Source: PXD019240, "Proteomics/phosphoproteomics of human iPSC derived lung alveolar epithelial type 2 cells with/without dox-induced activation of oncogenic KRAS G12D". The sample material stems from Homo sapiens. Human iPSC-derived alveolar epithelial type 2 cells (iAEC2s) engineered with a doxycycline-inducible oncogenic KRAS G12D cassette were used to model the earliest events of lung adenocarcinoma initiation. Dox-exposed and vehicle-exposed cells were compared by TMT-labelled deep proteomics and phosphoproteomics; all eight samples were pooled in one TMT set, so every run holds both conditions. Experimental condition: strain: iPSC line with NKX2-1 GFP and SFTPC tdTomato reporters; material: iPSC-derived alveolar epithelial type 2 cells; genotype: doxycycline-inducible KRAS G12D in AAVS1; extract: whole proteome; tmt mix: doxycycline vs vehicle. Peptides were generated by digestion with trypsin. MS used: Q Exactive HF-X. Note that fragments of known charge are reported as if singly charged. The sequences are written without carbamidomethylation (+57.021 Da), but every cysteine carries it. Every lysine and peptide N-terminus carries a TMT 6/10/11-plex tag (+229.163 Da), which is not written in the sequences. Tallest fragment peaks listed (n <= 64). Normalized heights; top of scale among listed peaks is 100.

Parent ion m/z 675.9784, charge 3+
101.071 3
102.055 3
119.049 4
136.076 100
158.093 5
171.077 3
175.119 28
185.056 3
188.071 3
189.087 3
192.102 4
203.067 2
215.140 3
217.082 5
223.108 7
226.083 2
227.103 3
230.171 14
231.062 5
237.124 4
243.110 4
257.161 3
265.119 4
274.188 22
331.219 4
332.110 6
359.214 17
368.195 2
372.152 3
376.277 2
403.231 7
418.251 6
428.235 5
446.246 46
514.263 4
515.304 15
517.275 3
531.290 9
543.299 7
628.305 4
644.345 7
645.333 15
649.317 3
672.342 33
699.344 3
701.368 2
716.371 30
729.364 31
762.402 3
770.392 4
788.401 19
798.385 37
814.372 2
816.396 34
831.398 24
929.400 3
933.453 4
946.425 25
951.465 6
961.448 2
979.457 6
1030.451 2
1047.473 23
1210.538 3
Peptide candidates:
1. ESPEGSYTDDANQEVR	confident
Molecular formula: C80[13C]4H129N22[15N]O35
Calculated mass: 2024.9126 Da
Explained intensity: 93%
Bond coverage: 15 of 15
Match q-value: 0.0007
Residues whose order the peaks leave open: none
Annotation: 175.119 [y1] | 274.188 [y2] | 403.231 [y3] | 531.290 [y4] | 645.333 [y5] | 716.371 [y6] | 831.398 [y7] | 946.425 [y8] | 1047.473 [y9] | 1210.538 [y10] | 359.214 [b1] | 446.246 [b2] | 543.299 [b3] | 672.342 [b4] | 729.364 [b5] | 816.396 [b6] | 979.457 [b7] | 158.093 [y1-NH3] | 257.161 [y2-NH3] | 514.263 [y4-NH3] | 628.305 [y5-NH3] | 699.344 [y6-NH3] | 814.372 [y7-NH3] | 929.400 [y8-NH3] | 1030.451 [y9-NH3] | 428.235 [b2-H2O] | 798.385 [b6-H2O] | 961.448 [b7-H2O] | 331.219 [a1] | 418.251 [a2] | 515.304 [a3] | 644.345 [a4] | 701.368 [a5] | 788.401 [a6] | 951.465 [a7] | 189.087 [internal TD-CO] | 203.067 [internal DD-CO] | 217.082 [internal TD] | 227.103 [internal PE] | 231.062 [internal DD] | 237.124 [internal YT-CO] | 243.110 [internal NQ] | 265.119 [internal YT] | 332.110 [internal TDD] | 372.152 [internal NQE] | 101.071 [Q immonium] | 102.055 [E immonium] | 136.076 [Y immonium] | 230.171 [tag ion]